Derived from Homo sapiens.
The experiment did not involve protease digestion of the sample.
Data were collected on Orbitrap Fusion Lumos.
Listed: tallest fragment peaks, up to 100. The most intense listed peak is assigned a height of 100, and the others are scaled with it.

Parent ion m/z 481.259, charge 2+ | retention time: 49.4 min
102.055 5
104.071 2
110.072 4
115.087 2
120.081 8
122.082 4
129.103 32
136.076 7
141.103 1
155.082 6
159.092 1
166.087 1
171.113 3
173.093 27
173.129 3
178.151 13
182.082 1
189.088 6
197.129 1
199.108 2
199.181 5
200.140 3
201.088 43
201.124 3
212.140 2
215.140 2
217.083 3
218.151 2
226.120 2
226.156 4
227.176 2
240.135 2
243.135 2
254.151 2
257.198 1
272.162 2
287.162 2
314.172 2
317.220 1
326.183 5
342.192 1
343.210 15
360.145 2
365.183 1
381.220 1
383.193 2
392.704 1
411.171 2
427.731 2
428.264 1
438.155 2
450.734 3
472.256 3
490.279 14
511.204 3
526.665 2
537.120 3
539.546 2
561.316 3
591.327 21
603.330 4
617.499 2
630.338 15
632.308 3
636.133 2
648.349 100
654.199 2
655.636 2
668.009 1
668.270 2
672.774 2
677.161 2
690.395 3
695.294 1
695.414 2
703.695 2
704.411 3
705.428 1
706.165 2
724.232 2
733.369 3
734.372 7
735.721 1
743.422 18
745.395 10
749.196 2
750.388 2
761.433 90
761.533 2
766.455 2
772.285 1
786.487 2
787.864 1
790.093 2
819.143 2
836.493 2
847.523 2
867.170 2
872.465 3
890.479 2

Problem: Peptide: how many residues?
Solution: Peptide length = 9 residues.

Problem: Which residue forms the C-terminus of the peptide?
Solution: Alanine, A.

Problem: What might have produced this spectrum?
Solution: AELGTFPRA (secure, 99%)

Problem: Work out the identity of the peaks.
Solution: 648.349 (y6), 761.433 (y7), 201.088 (b2), 173.093 (a2), 591.327 (y5), 743.422 (y7-H2O), 630.338 (y6-H2O), 343.210 (y3), 490.279 (y4), 120.081 (imm F), 326.183 (y3-NH3), 102.055 (imm E), 872.465 (b8), 472.256 (p-H2O 2+), 171.113 (internal-LG), 215.140 (internal-EL-CO), 272.162 (internal-LGT), 890.479 (y8), 427.731 (b8-H2O 2+), 314.172 (b3), 287.162 (y5-H2O 2+), 254.151 (internal-LGT-H2O), 243.135 (internal-EL), 381.220 (y7 2+)

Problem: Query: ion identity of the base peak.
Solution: m/z 648.349: y6, the last 6 residues (GTFPRA), charge 1+.